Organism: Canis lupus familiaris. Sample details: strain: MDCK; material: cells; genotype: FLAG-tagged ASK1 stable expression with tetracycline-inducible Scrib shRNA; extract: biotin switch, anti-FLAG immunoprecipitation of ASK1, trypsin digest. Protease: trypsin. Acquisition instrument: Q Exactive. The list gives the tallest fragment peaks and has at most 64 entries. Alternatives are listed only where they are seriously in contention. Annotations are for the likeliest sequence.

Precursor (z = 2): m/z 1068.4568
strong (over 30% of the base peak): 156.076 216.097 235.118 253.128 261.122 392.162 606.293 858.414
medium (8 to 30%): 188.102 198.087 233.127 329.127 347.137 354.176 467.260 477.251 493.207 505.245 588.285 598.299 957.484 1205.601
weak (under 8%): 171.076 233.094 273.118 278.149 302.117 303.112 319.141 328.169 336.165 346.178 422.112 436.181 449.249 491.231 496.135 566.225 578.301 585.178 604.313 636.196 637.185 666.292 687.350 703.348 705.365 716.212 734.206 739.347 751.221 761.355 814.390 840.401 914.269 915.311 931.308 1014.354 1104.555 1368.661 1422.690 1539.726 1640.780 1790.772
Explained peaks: 253.128 -> y2 | 858.414 -> y7 | 156.076 -> y1 | 235.118 -> y2-H2O | 392.162 -> int. PYM | 261.122 -> int. PY | 606.293 -> int. PYMIT | 216.097 -> b2 | 354.176 -> y3 | 198.087 -> b2-H2O | 505.245 -> int. PYMI | 233.127 -> int. PY-CO | 347.137 -> b3 | 188.102 -> a2 | 957.484 -> y8 | 329.127 -> b3-H2O | 1205.601 -> y10 | 598.299 -> y5 | 467.260 -> y4 | 1104.555 -> y9 | 1539.726 -> y13 | 336.165 -> y3-H2O | 840.401 -> y7-H2O | 761.355 -> y6 | 422.112 -> int. C[+45.9877]TGN | 751.221 -> b7-NH3 | 273.118 -> int. TGN | 319.141 -> a3 | 233.094 -> int. TM | 1368.661 -> y11 | 1640.780 -> y14 | 931.308 -> b8 | 491.231 -> int. VPYM | 703.348 -> int. PYMITP | 496.135 -> b4 | 436.181 -> int. TGNY | 449.249 -> y4-H2O | 346.178 -> int. MIT | 636.196 -> b6-H2O | 328.169 -> int. MIT-H2O | 1014.354 -> b9-H2O
Putative IDs:
  NTMC[+45.9877]TGNYTFVPYMITPH (0.90)
Source protein: mitogen-activated protein kinase kinase kinase (MAP3K5, A0A8C0M897)
Location: 195-212
Species: Canis lupus